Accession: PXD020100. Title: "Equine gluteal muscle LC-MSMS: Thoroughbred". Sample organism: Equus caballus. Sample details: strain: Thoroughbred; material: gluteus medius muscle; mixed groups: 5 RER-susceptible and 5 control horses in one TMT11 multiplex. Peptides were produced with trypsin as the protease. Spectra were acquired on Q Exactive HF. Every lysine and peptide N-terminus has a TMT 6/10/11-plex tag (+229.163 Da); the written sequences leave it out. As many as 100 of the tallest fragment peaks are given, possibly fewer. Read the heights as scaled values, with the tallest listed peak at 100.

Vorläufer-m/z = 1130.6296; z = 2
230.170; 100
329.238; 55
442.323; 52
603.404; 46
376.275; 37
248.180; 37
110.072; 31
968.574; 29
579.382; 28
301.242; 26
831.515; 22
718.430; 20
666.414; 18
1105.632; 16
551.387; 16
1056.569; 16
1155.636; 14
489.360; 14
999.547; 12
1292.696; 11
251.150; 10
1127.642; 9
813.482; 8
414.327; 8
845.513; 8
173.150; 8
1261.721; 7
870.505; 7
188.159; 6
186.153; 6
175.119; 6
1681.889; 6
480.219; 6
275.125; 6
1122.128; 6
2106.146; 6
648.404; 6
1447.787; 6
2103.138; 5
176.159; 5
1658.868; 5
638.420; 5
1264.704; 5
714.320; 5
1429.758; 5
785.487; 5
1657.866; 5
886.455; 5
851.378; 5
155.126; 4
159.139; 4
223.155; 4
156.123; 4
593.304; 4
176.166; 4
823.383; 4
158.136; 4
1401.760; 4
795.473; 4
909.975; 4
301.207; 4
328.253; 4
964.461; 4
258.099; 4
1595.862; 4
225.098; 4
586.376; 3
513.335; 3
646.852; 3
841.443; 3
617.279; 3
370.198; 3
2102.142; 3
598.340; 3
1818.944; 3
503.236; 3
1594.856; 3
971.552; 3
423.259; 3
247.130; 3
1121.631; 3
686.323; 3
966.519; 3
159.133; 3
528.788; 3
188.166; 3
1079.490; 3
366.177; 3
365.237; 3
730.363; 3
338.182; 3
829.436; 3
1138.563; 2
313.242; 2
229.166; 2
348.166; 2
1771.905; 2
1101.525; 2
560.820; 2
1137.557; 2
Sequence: VLHSFGEGVHHLDNLK, firm, 99%
Calculated monoisotopic mass: 2259.2530 Da; Mass error: -3.7 ppm; Matched intensity: 79%; Bonds covered: 15 of 15; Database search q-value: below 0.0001; Observed mass: 2259.245 Da; Residues whose order the peaks leave open: none
Annotated peaks:
110.072 imm. H
223.155 internal-LH-CO
225.098 internal-HS
230.170 intact tag
247.130 internal-HH-CO
251.150 internal-LH
275.125 internal-HH
301.242 a1
329.238 b1
338.182 internal-LHS
366.177 internal-HLD
376.275 y1
414.327 a2
442.323 b2
480.219 internal-HLDN
489.360 y2
503.236 internal-HHLD
528.788 b8^2
551.387 a3
579.382 b3
586.376 y3-NH3
603.404 y3
638.420 a4
646.852 b10^2
648.404 b4-H2O
666.414 b4
718.430 y4
785.487 a5
795.473 b5-H2O
813.482 b5
829.436 b13^2
831.515 y5
841.443 y13^2
870.505 b6
886.455 b14^2
909.975 y14^2
966.519 y15^2
968.574 y6
971.552 a7
999.547 b7
1056.569 b8
1105.632 y7
1121.631 precursor-H2O^2
1122.128 precursor-NH3^2
1127.642 a9
1155.636 b9
1261.721 y9
1264.704 a10
1292.696 b10
1401.760 a11
1429.758 b11
1447.787 y11
1594.856 y12
1595.862 y12 13C
1657.866 b13
1658.868 b13 13C
1681.889 y13
1771.905 b14
1818.944 y14